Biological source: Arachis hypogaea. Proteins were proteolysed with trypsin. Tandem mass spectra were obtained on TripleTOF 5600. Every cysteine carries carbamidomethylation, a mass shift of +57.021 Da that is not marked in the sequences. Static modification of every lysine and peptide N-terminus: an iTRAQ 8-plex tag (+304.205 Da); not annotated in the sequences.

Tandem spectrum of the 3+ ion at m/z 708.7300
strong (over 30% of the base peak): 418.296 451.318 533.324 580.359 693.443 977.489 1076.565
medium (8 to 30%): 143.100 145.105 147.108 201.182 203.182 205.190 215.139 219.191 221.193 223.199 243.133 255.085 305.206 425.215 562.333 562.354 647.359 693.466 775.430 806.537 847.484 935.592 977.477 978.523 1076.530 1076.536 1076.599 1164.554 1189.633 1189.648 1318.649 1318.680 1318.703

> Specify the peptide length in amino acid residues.
The peptide is 13 residues long.

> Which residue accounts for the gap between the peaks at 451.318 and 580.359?
The residue matching the gap of 129.041 is glutamate (E), residue mass 129.043.

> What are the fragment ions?
int(LE-CO) 215.14, int(LE) 243.13, b1 418.30, y1 451.32, b2 533.32, y2-H2O 562.35, y2 580.36, b3 647.36, y3 693.44, b4 775.43, y4 806.54, b6 977.49, b7 1076.57, b8 1189.63, b9 1318.68

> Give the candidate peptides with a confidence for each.
LN[Deamidated]NQSDVLELLEK
Reliability: fairly high